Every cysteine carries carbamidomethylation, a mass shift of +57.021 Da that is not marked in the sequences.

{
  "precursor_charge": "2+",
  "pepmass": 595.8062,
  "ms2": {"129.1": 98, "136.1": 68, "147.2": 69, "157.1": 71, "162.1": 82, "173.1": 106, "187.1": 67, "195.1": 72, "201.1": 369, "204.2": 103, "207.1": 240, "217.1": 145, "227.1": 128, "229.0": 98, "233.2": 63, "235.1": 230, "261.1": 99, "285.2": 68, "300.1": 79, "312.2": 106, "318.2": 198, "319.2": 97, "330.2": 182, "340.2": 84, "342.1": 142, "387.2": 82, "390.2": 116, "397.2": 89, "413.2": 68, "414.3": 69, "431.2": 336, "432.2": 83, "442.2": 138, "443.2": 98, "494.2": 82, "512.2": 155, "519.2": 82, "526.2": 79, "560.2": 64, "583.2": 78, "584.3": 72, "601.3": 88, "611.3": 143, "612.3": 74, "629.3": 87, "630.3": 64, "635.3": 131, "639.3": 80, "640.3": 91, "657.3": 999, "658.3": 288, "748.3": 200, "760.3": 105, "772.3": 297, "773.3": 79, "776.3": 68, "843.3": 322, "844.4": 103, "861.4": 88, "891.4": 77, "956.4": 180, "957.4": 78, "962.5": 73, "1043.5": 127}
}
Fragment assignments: {"147.2": "y1", "261.1": "y2", "318.2": "y3", "431.2": "y4", "560.2": "y5", "657.3": "y6", "772.3": "y7", "843.3": "y8", "956.4": "y9", "1043.5": "y10", "235.1": "b2", "760.3": "b7", "129.1": "y1-H2O", "300.1": "y3-H2O", "414.3": "y4-NH3", "639.3": "y6-H2O", "640.3": "y6-NH3", "217.1": "b2-H2O", "330.2": "b3-H2O", "207.1": "a2", "432.2": "y4 13C", "658.3": "y6 13C", "773.3": "y7 13C", "844.4": "y8 13C", "957.4": "y9 13C"}
Proposed peptide: FSLADPELGNK, 99%
PTMs: none; Formula: C53H83N13O18; Theoretical neutral mass: 1189.5979 Da; Precursor mass error: -0.0 ppm; Explained intensity: 54%; Bonds covered: 10 of 10; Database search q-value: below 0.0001; Precursor neutral mass: 1189.598 Da; Order taken from the database: none

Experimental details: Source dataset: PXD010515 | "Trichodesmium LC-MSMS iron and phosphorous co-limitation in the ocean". The biological source of the sample is Trichodesmium erythraeum IMS101. Experimental condition: strain: IMS101. Proteins were digested with trypsin. Analysis was carried out on Orbitrap Fusion. Fragments were measured at unit resolution, so match them within 0.5 m/z.